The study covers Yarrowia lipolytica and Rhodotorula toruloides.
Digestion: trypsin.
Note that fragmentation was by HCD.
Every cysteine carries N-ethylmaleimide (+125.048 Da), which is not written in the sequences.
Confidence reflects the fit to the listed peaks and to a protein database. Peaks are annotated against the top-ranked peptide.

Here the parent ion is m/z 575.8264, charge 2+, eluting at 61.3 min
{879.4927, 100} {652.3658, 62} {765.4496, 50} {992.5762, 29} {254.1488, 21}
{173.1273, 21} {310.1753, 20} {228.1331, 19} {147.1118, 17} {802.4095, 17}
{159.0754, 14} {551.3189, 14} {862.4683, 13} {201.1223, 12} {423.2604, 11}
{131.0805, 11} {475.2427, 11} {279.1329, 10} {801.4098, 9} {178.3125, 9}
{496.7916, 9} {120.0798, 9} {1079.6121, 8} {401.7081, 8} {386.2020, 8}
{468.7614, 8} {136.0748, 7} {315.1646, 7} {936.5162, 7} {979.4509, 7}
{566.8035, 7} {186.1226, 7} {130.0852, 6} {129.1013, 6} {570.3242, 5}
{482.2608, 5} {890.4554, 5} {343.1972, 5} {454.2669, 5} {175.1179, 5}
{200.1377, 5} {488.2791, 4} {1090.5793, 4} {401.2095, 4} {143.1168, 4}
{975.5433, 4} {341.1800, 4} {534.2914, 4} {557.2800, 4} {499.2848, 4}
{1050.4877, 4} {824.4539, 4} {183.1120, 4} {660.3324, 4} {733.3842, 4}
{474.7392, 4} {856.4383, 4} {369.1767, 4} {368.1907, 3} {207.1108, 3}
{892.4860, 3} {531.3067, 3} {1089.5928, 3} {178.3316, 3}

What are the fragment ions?
ion	m/z
y1	147.11
y2	310.18
y3	423.26
y4	551.32
y5	652.37
y6	765.45
y7	879.49
y8	992.58
y8 2+	496.79
y9	1079.61
b2	159.08
b4	386.20
b5	499.28
y1-H2O	129.10
y1-NH3	130.09
y4-NH3	534.29
y7-NH3	862.47
y8-NH3	975.54
y8-NH3 2+	488.28
y9-H2O 2+	531.31
b3-H2O	254.15
b4-H2O	368.19
b4-NH3	369.18
b5-NH3	482.26
b8-NH3	824.45
a2	131.08
int(SL-CO)	173.13
int(SL-H2O)	183.11
int(LN-CO)	200.14
int(SL)	201.12
int(LN)	228.13
int(SLN)	315.16
int(LTQ)	343.20
Imm-Y	136.07

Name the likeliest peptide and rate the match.
ASLNLTQLYK (0.99)

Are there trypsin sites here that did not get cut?
None were missed.

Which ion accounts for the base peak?
Ion: y7. m/z: 879.4927. Corresponds to the last 7 residues (NLTQLYK), charge 1+.

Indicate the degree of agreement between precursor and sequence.
The error is -1.0 ppm, given a calculated m/z of 575.8270.